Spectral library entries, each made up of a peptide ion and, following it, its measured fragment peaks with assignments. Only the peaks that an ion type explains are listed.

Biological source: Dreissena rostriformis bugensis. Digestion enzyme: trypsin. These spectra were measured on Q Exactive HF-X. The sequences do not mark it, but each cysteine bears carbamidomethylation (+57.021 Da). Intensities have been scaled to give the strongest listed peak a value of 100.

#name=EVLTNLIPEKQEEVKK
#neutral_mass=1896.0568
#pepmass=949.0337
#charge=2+
| M/Z | I | Ion |
| ---: | ---: | ---: |
| 129.102 | 17.6 | y1-H2O |
| 147.112 | 5.1 | y1 |
| 201.124 | 10.4 | a2 |
| 215.139 | 4.4 | internal-LT |
| 216.099 | 3.6 | internal-TN |
| 229.118 | 18.7 | b2 |
| 275.207 | 8.6 | y2 |
| 324.192 | 5.2 | b3-H2O |
| 329.180 | 13.4 | internal-LTN |
| 342.203 | 7.4 | b3 |
| 355.197 | 4.1 | internal-PEK |
| 425.241 | 8.6 | b4-H2O |
| 442.265 | 8.4 | internal-LTNL |
| 443.252 | 4.4 | b4 |
| 539.277 | 8.8 | b5-H2O |
| 540.274 | 5.9 | b5-NH3 |
| 557.290 | 9.5 | b5 |
| 652.367 | 16.6 | b6-H2O |
| 653.356 | 10.8 | b6-NH3 |
| 670.378 | 23.0 | b6 |
| 741.340 | 7.0 | internal-PEKQEE |
| 760.424 | 3.7 | y6 |
| 762.401 | 4.6 | b13++ |
| 766.431 | 3.7 | b7-NH3 |
| 778.439 | 4.9 | y13++ |
| 783.464 | 4.2 | b7 |
| 834.977 | 5.5 | y14++ |
| 888.514 | 6.8 | y7 |
| 940.030 | 5.8 | parent-H2O++ |
| 1096.602 | 4.6 | y9-H2O |
| 1114.609 | 100.0 | y9 |
| 1227.694 | 20.6 | y10 |
| 1340.783 | 5.7 | y11 |
| 1454.814 | 6.7 | y12 |
| 1555.880 | 7.4 | y13 |
Assignment confidence: 99%

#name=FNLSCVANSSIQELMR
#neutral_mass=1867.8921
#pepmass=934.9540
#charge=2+
| M/Z | I | Ion |
| ---: | ---: | ---: |
| 120.081 | 43.7 | immonium F |
| 133.042 | 5.8 | immonium C(cam) |
| 175.119 | 21.3 | y1 |
| 201.124 | 7.9 | internal-LS |
| 228.134 | 8.2 | internal-NL |
| 234.124 | 5.7 | a2 |
| 245.094 | 6.4 | b2-NH3 |
| 248.070 | 8.9 | internal-SC |
| 262.119 | 100.0 | b2 |
| 306.160 | 9.6 | y2 |
| 315.164 | 9.1 | internal-NLS |
| 347.137 | 8.2 | internal-SCV |
| 375.201 | 15.3 | b3 |
| 419.243 | 15.9 | y3 |
| 445.205 | 5.4 | b4-NH3 |
| 548.286 | 9.3 | y4 |
| 676.340 | 15.3 | y5 |
| 704.298 | 6.9 | b6-NH3 |
| 789.423 | 6.9 | y6 |
| 876.461 | 24.2 | y7 |
| 963.492 | 26.4 | y8 |
| 1060.505 | 6.7 | y9-NH3 |
| 1077.531 | 44.8 | y9 |
| 1131.540 | 14.7 | y10-NH3 |
| 1148.571 | 72.2 | y10 |
| 1230.608 | 5.6 | y11-NH3 |
| 1247.639 | 26.6 | y11 |
| 1407.688 | 22.6 | y12 |
| 1494.718 | 30.7 | y13 |
Assignment confidence: 99%

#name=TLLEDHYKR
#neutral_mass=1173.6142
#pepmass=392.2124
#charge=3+
| M/Z | I | Ion |
| ---: | ---: | ---: |
| 102.055 | 7.7 | immonium E |
| 110.071 | 31.1 | immonium H |
| 175.119 | 55.8 | y1 |
| 187.144 | 100.0 | a2 |
| 215.139 | 10.0 | b2 |
| 302.171 | 27.6 | y4++ |
| 303.213 | 12.7 | y2 |
| 424.206 | 30.7 | y6++ |
| 466.276 | 31.3 | y3 |
| 480.748 | 37.6 | y7++ |
| 603.335 | 19.7 | y4 |
| 847.404 | 23.5 | y6 |
Assignment confidence: 90%
Not ruled out: TLLDEHYKR - 10%

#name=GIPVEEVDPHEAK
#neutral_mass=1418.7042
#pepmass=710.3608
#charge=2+
| M/Z | I | Ion |
| ---: | ---: | ---: |
| 110.072 | 17.7 | immonium H |
| 129.102 | 25.0 | y1-H2O |
| 130.086 | 11.2 | y1-NH3 |
| 143.118 | 25.1 | a2 |
| 147.113 | 21.0 | y1 |
| 169.134 | 74.9 | internal-PV-CO |
| 171.113 | 14.5 | b2 |
| 197.129 | 37.9 | internal-PV |
| 201.124 | 6.1 | y2-NH3 |
| 213.087 | 6.1 | internal-DP |
| 218.150 | 10.8 | y2 |
| 235.120 | 10.5 | internal-PH |
| 268.167 | 6.3 | b3 |
| 326.171 | 16.2 | internal-PVE |
| 347.193 | 7.8 | y3 |
| 435.201 | 7.0 | internal-PHEA |
| 484.248 | 7.7 | y4 |
| 554.279 | 5.6 | internal-PVEEV |
| 563.292 | 9.9 | y5-H2O |
| 581.304 | 100.0 | y5 |
| 625.306 | 18.2 | y11++ |
| 669.310 | 19.4 | internal-PVEEVD |
| 696.328 | 11.0 | y6 |
| 795.402 | 11.2 | y7 |
| 924.445 | 16.5 | y8 |
| 1053.483 | 42.1 | y9 |
| 1152.552 | 11.7 | y10 |
| 1249.608 | 10.9 | y11 |
Assignment confidence: 99%

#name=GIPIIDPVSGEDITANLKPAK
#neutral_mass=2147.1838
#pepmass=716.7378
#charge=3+
| M/Z | I | Ion |
| ---: | ---: | ---: |
| 102.055 | 16.6 | immonium E |
| 129.102 | 65.7 | y1-H2O |
| 130.086 | 14.0 | y1-NH3 |
| 143.118 | 58.8 | a2 |
| 147.113 | 33.9 | y1 |
| 171.113 | 15.9 | b2 |
| 201.123 | 18.2 | y2-NH3 |
| 218.150 | 11.1 | y2 |
| 268.166 | 14.7 | b3 |
| 284.163 | 12.8 | internal-PVS |
| 287.135 | 14.1 | internal-TAN |
| 312.157 | 12.7 | internal-DPV |
| 315.203 | 100.0 | y3 |
| 324.228 | 22.2 | internal-IPI |
| 326.171 | 15.3 | internal-IDP |
| 389.131 | 20.2 | internal-SGED |
| 400.218 | 20.6 | internal-ITAN |
| 421.758 | 16.3 | y8++ |
| 439.255 | 64.3 | internal-PIID |
| 443.297 | 22.8 | y4 |
| 585.251 | 24.8 | internal-PVSGED |
| 635.374 | 25.0 | internal-PIIDPV |
| 670.422 | 21.5 | y6 |
| 672.360 | 22.2 | y13++ |
| 741.463 | 34.3 | y7 |
| 761.420 | 13.8 | y15-H2O++ |
| 770.424 | 84.2 | y15++ |
| 827.940 | 19.9 | y16++ |
| 842.509 | 60.3 | y8 |
| 884.477 | 18.2 | y17++ |
| 955.601 | 13.7 | y9 |
| 1070.615 | 16.3 | y10 |
| 1256.685 | 17.9 | y12 |
| 1343.714 | 43.4 | y13 |
Assignment confidence: 99%

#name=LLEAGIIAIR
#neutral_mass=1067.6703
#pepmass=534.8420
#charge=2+
| M/Z | I | Ion |
| ---: | ---: | ---: |
| 102.055 | 3.4 | immonium E |
| 173.092 | 3.4 | internal-EA-CO |
| 175.118 | 20.3 | y1 |
| 199.180 | 83.3 | a2 |
| 201.088 | 3.1 | internal-EA |
| 215.139 | 5.6 | internal-LE-CO |
| 227.175 | 33.8 | b2 |
| 242.149 | 4.1 | internal-AGI |
| 243.134 | 6.2 | internal-LE |
| 258.109 | 3.2 | internal-EAG |
| 288.203 | 3.3 | y2 |
| 342.211 | 3.2 | y3-NH3 |
| 356.218 | 5.8 | b3 |
| 359.239 | 11.5 | y3 |
| 371.191 | 4.4 | internal-LEAG |
| 472.323 | 25.7 | y4 |
| 484.279 | 3.7 | b5 |
| 585.410 | 7.2 | y5 |
| 642.428 | 37.7 | y6 |
| 713.466 | 54.0 | y7 |
| 824.494 | 10.8 | y8-H2O |
| 842.508 | 100.0 | y8 |
| 955.584 | 8.5 | y9 |
Assignment confidence: 99%